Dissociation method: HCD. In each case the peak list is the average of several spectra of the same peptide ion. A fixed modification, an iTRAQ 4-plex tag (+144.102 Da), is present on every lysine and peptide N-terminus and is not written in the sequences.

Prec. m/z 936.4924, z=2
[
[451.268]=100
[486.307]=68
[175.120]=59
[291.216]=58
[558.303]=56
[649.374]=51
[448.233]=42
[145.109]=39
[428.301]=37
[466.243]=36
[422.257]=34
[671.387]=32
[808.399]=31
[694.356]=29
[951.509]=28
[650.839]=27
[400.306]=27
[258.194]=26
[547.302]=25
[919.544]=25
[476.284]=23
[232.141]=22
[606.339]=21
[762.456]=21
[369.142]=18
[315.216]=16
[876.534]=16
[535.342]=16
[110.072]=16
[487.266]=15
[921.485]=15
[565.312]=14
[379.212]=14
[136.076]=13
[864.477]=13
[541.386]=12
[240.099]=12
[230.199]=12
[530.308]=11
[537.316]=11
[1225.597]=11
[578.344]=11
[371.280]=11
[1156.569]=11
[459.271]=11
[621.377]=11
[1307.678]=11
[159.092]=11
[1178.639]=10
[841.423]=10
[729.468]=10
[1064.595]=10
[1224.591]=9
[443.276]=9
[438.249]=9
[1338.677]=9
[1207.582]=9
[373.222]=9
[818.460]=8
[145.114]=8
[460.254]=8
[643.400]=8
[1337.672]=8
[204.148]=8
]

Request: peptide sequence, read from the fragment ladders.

Precursor at m/z 936.4924 and 2+, hence neutral mass 1870.970 Da.

Beginning at water plus a proton (19.018), read the y ions from the C-terminus:
y1 291.216: +272.198 = K(+144.10)
y2 422.257: +131.041 = M
y3 535.342: +113.085 = L/I
y? 864.477: +329.135 = an unresolved gap
y? 951.509: +87.032 = S
y? 1064.595: +113.086 = L/I
y? 1178.639: +114.044 = N
y? 1307.678: +129.039 = E
Going from the last y ion to the whole peptide (MH+): 564.30 = an unresolved gap

Stepping through the b ions from the N-terminus, beginning from a proton (1.007):
b1 232.141: +231.134 = S with the terminal +144.10
b2 379.212: +147.071 = F
b3 466.243: +87.031 = S
b4 565.312: +99.069 = V
b5 694.356: +129.044 = E
b6 808.399: +114.043 = N
b7 921.485: +113.086 = L/I

The steps fix SFSVENLS[329.135]LMK, where a mass stands for residues that they leave open. Leu and Ile weigh the same, so both are written L.

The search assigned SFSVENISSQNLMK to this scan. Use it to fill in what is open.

- SQN: calculated 329.134, observed 329.135
The whole peptide comes to 1870.970 Da, against 1870.970 measured.

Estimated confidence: 99%
Explained peaks: 291.22 -> y(1) | 448.23 -> b(3)-18 | 145.11 -> cleaved tag | 466.24 -> b(3) | 422.26 -> y(2) | 808.40 -> b(6) | 694.36 -> b(5) | 951.51 -> y(7) | 547.30 -> b(4)-18 | 232.14 -> b(1) | 535.34 -> y(3) | 921.49 -> b(7) | 565.31 -> b(4) | 379.21 -> b(2) | 864.48 -> y(6) | 537.32 -> a(4) | 1307.68 -> y(10) | 1178.64 -> y(9) | 1064.60 -> y(8) | 438.25 -> a(3) | 204.15 -> a(1)